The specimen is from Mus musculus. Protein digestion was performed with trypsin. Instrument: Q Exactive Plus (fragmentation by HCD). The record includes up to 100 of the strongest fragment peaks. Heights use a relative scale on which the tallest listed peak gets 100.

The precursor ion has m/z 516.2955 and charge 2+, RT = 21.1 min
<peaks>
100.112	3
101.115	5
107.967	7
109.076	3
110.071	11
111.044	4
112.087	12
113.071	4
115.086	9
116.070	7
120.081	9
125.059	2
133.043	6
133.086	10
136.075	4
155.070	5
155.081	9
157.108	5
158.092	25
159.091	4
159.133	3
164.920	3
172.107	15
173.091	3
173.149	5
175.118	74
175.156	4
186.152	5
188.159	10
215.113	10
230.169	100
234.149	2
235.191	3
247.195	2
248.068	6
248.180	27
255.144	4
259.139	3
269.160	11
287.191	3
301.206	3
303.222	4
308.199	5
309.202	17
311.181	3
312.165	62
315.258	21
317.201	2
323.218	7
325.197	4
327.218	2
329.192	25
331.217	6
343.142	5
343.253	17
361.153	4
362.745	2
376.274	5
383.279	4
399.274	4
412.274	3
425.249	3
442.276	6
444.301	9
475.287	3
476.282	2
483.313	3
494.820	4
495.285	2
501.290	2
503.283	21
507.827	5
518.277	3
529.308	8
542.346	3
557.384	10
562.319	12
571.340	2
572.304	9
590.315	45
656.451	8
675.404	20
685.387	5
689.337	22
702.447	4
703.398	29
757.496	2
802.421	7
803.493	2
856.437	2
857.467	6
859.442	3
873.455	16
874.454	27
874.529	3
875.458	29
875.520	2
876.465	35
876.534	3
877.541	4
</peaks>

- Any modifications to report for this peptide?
  Yes, it bears a TMT 6/10/11-plex tag on the N-terminus and carbamidomethylation on C2.

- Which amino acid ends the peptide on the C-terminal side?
  Arginine (R)

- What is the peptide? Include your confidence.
  (tmt)-IC(cam)SLPGR
Reliability: 0.99

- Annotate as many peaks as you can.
  112.087  immonium R-NH3
133.043  immonium C(cam)
157.108  y1-H2O+
158.092  y1-NH3+
175.118  y1+
215.113  y2-NH3+
230.169  intact tag
311.181  y3-H2O+
312.165  y3-NH3+
315.258  a1+
329.192  y3+
343.142  C(cam)SL-H2O internal
343.253  b1+
361.153  C(cam)SL internal
425.249  y4-NH3+
442.276  y4+
475.287  a2+
503.283  b2+
529.308  y5+
562.319  a3+
572.304  b3-H2O+
590.315  b3+
675.404  a4+
685.387  b4-H2O+
689.337  y6+
703.398  b4+
857.467  b6+

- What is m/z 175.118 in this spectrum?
  mz=175.118; ion=y1+; description=the last residue (R), charge 1+